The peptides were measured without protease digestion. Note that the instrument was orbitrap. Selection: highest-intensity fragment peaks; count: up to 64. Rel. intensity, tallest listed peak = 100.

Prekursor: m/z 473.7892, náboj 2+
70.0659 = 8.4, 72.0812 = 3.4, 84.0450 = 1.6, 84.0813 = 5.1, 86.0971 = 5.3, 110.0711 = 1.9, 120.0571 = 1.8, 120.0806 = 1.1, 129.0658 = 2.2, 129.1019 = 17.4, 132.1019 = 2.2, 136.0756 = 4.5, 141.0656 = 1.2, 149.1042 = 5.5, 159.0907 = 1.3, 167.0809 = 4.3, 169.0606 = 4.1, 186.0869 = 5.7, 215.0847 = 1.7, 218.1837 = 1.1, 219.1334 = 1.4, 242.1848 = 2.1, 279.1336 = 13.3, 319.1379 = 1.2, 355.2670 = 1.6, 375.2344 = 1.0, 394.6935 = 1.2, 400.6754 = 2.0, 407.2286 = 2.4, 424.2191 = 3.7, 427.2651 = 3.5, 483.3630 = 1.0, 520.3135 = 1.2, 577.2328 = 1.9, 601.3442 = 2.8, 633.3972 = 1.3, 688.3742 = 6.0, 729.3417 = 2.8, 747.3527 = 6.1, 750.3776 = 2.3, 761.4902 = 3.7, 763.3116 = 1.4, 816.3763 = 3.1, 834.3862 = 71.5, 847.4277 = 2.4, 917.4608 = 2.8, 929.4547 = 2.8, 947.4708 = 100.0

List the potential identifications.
{"GQKIIKPY": "99%"}

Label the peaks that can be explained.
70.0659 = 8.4 [imm(P)], 72.0812 = 3.4 [?], 84.0450 = 1.6 [imm(Q-NH3)], 84.0813 = 5.1 [imm(K-NH3)], 86.0971 = 5.3 [imm(L/I)], 110.0711 = 1.9 [?], 120.0571 = 1.8 [?], 120.0806 = 1.1 [?], 129.0658 = 2.2 [?], 129.1019 = 17.4 [?], 132.1019 = 2.2 [?], 136.0756 = 4.5 [imm(Y)], 141.0656 = 1.2 [?], 149.1042 = 5.5 [?], 159.0907 = 1.3 [?], 167.0809 = 4.3 [?], 169.0606 = 4.1 [b2-NH3], 186.0869 = 5.7 [b2], 215.0847 = 1.7 [?], 218.1837 = 1.1 [?], 219.1334 = 1.4 [?], 242.1848 = 2.1 [?], 279.1336 = 13.3 [y2], 319.1379 = 1.2 [?], 355.2670 = 1.6 [?], 375.2344 = 1.0 [?], 394.6935 = 1.2 [?], 400.6754 = 2.0 [?], 407.2286 = 2.4 [y3], 424.2191 = 3.7 [?], 427.2651 = 3.5 [b4], 483.3630 = 1.0 [?], 520.3135 = 1.2 [y4], 577.2328 = 1.9 [?], 601.3442 = 2.8 [?], 633.3972 = 1.3 [y5], 688.3742 = 6.0 [?], 729.3417 = 2.8 [?], 747.3527 = 6.1 [?], 750.3776 = 2.3 [?], 761.4902 = 3.7 [y6], 763.3116 = 1.4 [?], 816.3763 = 3.1 [?], 834.3862 = 71.5 [?], 847.4277 = 2.4 [?], 917.4608 = 2.8 [?], 929.4547 = 2.8 [?], 947.4708 = 100.0 [?]

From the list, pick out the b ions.
b2 and b4.

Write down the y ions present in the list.
y2, y3, y4, y5 and y6.

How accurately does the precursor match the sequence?
Using the theoretical m/z of 473.7897, one obtains an error of -1.0 ppm.

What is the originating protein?
N-lysine methyltransferase SMYD2 (SMYD2, Q9NRG4), residues 363 to 370.